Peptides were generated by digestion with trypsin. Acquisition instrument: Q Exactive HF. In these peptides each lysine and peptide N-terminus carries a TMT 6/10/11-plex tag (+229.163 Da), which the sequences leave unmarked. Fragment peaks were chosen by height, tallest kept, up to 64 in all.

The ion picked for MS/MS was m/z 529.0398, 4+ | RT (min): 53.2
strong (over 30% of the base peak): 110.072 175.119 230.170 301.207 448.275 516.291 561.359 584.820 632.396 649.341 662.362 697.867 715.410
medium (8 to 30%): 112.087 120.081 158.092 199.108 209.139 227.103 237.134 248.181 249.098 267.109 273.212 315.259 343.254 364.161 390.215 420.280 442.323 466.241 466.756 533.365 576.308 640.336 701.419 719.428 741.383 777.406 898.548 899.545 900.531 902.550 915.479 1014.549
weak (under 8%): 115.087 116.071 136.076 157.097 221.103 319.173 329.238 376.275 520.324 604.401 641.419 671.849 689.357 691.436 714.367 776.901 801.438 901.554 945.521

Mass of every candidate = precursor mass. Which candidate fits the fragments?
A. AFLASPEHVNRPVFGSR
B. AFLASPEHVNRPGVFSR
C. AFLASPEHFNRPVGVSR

(A)
Matched b and y ions per candidate: 18 for A, 16 for B and 14 for C.

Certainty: confident, 99%
Assignments: 110.072: H immonium, 112.087: R-NH3 immonium, 120.081: F immonium, 158.092: y1-NH3, 175.119: y1, 199.108: internal PE-CO, 209.139: internal HV-CO, 227.103: internal PE, 230.170: tag ion, 237.134: internal HV, 249.098: internal EH-H2O, 267.109: internal EH, 273.212: a1, 301.207: b1, 319.173: y3, 364.161: internal PEH, 390.215: y10³⁺, 420.280: a2, 448.275: b2, 466.241: y4, 466.756: y8²⁺, 516.291: y9²⁺, 533.365: a3, 561.359: b3, 576.308: y10-NH3²⁺, 584.820: y10²⁺, 604.401: a4, 632.396: b4, 640.336: y11-H2O²⁺, 649.341: y11²⁺, 662.362: y6, 689.357: y12-NH3²⁺, 691.436: a5, 697.867: y12²⁺, 701.419: b5-H2O, 719.428: b5, 741.383: y13²⁺, 776.901: y14²⁺, 777.406: y14²⁺+i, 801.438: y7-NH3, 915.479: y8-NH3, 945.521: b7, 1014.549: y9-NH3